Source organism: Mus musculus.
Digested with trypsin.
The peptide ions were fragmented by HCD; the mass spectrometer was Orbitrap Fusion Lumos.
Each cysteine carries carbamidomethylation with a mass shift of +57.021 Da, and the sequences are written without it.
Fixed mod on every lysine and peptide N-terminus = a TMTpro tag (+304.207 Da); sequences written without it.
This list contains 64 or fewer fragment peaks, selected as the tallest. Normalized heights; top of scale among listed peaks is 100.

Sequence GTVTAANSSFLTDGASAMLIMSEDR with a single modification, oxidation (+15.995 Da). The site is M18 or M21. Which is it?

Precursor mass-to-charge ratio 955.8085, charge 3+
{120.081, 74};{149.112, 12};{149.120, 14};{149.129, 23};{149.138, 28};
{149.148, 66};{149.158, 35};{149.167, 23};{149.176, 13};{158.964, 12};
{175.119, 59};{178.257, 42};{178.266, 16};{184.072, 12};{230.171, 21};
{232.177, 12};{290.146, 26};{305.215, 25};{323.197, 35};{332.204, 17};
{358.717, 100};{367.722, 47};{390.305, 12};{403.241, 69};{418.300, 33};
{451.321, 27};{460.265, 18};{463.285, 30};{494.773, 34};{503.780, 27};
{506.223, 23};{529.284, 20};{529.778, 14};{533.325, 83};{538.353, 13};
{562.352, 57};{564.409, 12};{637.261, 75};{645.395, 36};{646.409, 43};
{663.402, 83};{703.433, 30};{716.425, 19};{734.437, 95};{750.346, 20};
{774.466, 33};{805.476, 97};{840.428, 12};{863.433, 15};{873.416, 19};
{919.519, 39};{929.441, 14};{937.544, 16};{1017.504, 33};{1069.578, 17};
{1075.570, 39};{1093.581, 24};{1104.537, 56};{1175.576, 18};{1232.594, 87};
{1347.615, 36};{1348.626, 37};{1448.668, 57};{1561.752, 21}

With the modification at M18, the peptide reads GTVTAANSSFLTDGASAM[Oxidation]LIMSEDR. Compatible with y5 at 637.261, y6 at 750.346 and y7 at 863.433: M18. Not compatible: M21.

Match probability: 99%
Fragment annotation: 120.081 (imm. F) | 175.119 (y1) | 290.146 (y2) | 305.215 (whole tag) | 463.285 (b2) | 506.223 (y4) | 562.352 (b3) | 637.261 (y5) | 645.395 (b4-18) | 663.402 (b4) | 716.425 (b5-18) | 734.437 (b5) | 750.346 (y6) | 805.476 (b6) | 863.433 (y7) | 919.519 (b7) | 1017.504 (y9-64) | 1075.570 (b9-18) | 1093.581 (b9) | 1104.537 (y10-64) | 1175.576 (y11-64) | 1232.594 (y12-64) | 1347.615 (y13-64) | 1348.626 (y13-64+i) | 1448.668 (y14-64) | 1561.752 (y15-64)